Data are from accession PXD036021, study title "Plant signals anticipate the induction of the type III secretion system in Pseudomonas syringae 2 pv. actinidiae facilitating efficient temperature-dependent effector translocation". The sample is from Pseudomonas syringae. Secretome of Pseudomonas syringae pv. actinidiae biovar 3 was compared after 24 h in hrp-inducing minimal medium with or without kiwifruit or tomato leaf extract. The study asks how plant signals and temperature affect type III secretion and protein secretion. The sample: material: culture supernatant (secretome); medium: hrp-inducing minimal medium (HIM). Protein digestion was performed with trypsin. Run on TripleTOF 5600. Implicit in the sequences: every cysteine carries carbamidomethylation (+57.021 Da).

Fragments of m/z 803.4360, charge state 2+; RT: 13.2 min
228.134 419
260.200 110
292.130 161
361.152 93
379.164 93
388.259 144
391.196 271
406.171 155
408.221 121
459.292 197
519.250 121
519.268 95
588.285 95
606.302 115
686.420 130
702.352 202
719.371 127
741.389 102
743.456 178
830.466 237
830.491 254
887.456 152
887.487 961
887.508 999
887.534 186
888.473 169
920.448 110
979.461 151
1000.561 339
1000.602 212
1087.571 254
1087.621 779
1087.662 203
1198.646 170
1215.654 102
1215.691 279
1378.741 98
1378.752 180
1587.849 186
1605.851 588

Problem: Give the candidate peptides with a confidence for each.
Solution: INYQSIGSGGGIAQIK
ID confidence: secure, 99%

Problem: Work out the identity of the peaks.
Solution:
- b2, 228.134
- y2, 260.200
- YQ internal, 292.130
- YQS-H2O internal, 361.152
- YQS internal, 379.164
- y3, 388.259
- b3, 391.196
- NYQ internal, 406.171
- y4, 459.292
- b4, 519.250
- b5-H2O, 588.285
- y7, 686.420
- b6-NH3, 702.352
- b6, 719.371
- y9, 830.466
- y10, 887.487
- b9, 920.448
- y11, 1000.561
- y12, 1087.621
- y13-NH3, 1198.646
- y13, 1215.654
- y14, 1378.741
- precursor, 1605.851

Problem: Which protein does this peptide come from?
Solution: Phosphate-binding protein PstS (SAMN05444065_108122, A0AB38BUK0), residues 54 to 69; it is shared, with other genes numbering 6.

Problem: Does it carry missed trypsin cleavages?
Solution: None.

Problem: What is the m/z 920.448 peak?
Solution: The signal at m/z 920.448 is annotated b9: the first 9 residues (INYQSIGSG), charge 1+.

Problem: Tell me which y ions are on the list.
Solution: y2, y3, y4, y7, y9, y10, y11, y12, y13 and y14.